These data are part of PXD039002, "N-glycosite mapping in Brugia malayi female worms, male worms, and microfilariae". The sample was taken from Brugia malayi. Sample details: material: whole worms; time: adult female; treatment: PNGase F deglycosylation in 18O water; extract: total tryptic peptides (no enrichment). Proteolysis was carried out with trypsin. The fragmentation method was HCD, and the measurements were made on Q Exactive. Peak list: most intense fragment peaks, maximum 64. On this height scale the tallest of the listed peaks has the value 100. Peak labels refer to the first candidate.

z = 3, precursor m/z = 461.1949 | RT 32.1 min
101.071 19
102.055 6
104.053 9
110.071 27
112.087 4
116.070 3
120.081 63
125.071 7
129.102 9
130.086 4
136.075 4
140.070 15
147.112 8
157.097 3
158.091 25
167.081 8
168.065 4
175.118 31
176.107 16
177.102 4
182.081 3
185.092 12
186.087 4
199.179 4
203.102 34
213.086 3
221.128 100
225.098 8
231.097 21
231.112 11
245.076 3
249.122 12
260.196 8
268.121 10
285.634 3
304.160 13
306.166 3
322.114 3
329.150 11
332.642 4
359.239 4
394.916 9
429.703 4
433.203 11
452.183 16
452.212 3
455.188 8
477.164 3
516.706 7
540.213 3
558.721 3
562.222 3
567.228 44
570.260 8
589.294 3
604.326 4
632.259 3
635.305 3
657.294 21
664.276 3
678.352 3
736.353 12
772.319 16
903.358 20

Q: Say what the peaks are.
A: a(2)+ (221.128), F immonium (120.081), y(9)++ (567.228), int(TE-CO) (203.102), y(1)+ (175.118), H immonium (110.071), y(1)-NH3+ (158.091), int(TE) (231.097), y(5)+ (657.294), y(7)+ (903.358), y(6)+ (772.319), y(7)++ (452.183), y(2)+ (304.160), b(2)+ (249.122), b(2)-H2O+ (231.112), y(3)+ (433.203), y(5)++ (329.150), M immonium (104.053), y(4)+ (570.260), p-H2O+++ (455.188), int(SH) (225.098), y(8)++ (516.706), E immonium (102.055), R-NH3 immonium (112.087), int(TE-H2O) (213.086), y(4)++ (285.634), int(TEMD) (477.164)

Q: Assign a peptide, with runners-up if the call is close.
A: TFTEMDSHEER - confident, 99%

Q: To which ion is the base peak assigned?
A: The ion observed at m/z 221.128 is a(2)+. It represents the first 2 residues (TF), charge 1+, minus CO.

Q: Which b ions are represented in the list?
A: b2.

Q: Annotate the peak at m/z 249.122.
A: m/z 249.122 is assigned as b(2)+, that is, the first 2 residues (TF), charge 1+.